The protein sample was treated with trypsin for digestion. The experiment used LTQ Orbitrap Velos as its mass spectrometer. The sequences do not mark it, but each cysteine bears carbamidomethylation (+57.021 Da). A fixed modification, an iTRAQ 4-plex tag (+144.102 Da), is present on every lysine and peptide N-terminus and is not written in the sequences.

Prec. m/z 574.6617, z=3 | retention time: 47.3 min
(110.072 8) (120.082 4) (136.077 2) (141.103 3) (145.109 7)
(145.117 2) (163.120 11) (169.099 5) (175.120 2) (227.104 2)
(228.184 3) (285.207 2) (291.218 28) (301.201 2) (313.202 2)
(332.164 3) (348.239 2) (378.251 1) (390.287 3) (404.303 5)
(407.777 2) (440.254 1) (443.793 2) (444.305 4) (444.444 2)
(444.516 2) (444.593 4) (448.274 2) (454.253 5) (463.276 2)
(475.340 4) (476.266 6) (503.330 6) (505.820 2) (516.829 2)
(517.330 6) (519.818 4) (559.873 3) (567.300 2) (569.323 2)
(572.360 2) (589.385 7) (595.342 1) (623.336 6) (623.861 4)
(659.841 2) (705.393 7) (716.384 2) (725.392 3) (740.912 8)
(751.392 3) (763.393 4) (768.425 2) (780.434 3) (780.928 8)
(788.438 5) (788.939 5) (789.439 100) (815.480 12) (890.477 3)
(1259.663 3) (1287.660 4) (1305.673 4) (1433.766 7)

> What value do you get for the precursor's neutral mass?
1720.963 Da, where the mass equals 3 times (m/z − 1.00728).

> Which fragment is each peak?
y1+ 291.218
y2+ 404.303
y3+ 475.340
y4+ 589.385
y6+ 815.480
y9++ 623.861
y10++ 705.393
y11++ 740.912
b2+ 313.202
b3+ 476.266
b4+ 623.336
b5+ 751.392
b6++ 454.253
b8++ 567.300
b10++ 659.841
b11++ 716.384
y4-NH3+ 572.360
b6-NH3+ 890.477
a2+ 285.207
a3+ 448.274
a4+ 595.342
immonium F 120.082
immonium Y 136.077

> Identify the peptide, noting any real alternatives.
{"PAYFQRPENALK": 0.90}